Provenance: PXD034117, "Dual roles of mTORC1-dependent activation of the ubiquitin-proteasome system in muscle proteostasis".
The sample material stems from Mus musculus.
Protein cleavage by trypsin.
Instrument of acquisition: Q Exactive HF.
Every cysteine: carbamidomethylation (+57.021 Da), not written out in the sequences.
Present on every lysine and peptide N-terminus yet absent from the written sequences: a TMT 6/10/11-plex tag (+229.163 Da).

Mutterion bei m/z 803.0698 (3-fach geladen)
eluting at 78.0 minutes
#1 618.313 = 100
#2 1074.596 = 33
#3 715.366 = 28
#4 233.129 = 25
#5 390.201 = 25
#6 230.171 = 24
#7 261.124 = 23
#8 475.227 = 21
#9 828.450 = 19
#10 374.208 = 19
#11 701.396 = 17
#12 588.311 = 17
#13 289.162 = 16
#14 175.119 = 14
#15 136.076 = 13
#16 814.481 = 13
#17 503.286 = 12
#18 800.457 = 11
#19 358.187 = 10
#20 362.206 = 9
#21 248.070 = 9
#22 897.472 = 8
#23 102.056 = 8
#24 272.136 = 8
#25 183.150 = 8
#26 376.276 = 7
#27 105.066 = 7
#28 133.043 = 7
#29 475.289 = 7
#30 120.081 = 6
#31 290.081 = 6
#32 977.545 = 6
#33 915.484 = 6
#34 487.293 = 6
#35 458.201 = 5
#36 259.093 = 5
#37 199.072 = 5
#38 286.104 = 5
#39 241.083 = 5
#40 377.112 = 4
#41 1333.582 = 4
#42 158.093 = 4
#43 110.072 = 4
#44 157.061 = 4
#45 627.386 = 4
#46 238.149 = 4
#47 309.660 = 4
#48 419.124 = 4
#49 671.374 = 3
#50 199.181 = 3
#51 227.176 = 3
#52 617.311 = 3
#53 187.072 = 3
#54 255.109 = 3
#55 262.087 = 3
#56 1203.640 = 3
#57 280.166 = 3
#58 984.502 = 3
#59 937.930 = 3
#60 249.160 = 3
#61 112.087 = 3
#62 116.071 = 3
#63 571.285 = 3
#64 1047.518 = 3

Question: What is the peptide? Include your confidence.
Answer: {"CIDPISCEEPYLLIGENR": "99%"}

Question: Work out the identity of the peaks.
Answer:
mz,ion
175.119,y1 +R
289.162,y2 +N
475.227,y4 +GE
588.311,y5 +I
701.396,y6 +L
814.481,y7 +L
977.545,y8 +Y
1074.596,y9 +P
1203.640,y10 +E
390.201,b1 +C
503.286,b2 +I
618.313,b3 +D
715.366,b4 +P
828.450,b5 +I
915.484,b6 +S
158.093,y1-NH3
272.136,y2-NH3
458.201,y4-NH3
571.285,y5-NH3
897.472,b6-H2O
362.206,a1
475.289,a2
800.457,a5
187.072,internal GE
199.181,internal LL-CO
227.176,internal LL
233.129,internal PY-CO
241.083,internal EE-H2O
248.070,internal SC
259.093,internal EE
261.124,internal PY
262.087,internal CE-CO
290.081,internal CE
374.208,internal PYL
377.112,internal SCE
419.124,internal CEE
487.293,internal PYLL
102.056,imm(E)
112.087,imm(R-NH3)
133.043,imm(C(cam))
136.076,imm(Y)
230.171,tag ion

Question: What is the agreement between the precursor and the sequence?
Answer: Using the theoretical m/z of 803.0660, one obtains an error of +4.7 ppm.